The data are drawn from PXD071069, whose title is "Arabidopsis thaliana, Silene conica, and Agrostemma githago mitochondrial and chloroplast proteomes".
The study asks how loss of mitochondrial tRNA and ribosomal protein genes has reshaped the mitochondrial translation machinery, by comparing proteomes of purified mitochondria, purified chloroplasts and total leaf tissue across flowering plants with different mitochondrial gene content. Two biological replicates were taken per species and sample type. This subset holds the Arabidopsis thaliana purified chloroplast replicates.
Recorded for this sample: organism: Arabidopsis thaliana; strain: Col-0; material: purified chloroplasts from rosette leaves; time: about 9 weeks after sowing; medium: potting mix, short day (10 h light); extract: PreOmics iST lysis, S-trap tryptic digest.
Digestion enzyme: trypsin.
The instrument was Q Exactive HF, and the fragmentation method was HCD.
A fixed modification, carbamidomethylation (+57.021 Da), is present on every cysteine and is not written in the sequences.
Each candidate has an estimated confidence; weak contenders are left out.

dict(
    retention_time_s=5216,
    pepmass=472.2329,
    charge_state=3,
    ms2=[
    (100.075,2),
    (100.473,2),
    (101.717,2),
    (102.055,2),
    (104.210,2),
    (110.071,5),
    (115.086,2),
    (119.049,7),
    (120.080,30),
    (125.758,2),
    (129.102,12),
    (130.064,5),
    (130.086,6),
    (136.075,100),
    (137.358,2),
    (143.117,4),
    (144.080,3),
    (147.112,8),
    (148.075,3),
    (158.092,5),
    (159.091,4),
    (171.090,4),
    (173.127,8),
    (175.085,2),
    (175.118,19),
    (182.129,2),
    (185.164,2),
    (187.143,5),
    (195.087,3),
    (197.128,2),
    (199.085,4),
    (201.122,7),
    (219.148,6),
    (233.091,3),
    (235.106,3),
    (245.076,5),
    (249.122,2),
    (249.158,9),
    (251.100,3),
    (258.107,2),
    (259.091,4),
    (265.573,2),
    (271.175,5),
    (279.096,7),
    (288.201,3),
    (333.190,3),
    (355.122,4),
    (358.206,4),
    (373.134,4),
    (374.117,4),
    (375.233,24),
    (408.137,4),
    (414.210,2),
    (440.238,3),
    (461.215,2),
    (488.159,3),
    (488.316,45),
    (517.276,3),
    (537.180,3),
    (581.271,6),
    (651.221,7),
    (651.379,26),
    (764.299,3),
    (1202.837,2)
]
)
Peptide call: YDEENIYISIR (0.99)
Molecular formula: C63H95N15O22
Calculated mass: 1413.6776 Da
Mass error: -0.5 ppm
Explained intensity: 63%
Backbone bonds with an ion: 9 of 10
Matched peaks: 102.06 -> Imm-E; 136.08 -> Imm-Y; 158.09 -> y1-NH3; 173.13 -> IS-CO internal; 175.12 -> y1; 201.12 -> IS internal; 245.08 -> DE internal; 251.10 -> a2; 259.09 -> EE internal; 271.18 -> y2-NH3; 279.10 -> b2; 288.20 -> y2; 355.12 -> EEN-H2O internal; 358.21 -> y3-NH3; 373.13 -> EEN internal; 374.12 -> DEE internal; 375.23 -> y3; 408.14 -> b3; 488.16 -> DEEN internal; 488.32 -> y4; 537.18 -> b4; 651.22 -> b5; 651.38 -> y5; 764.30 -> b6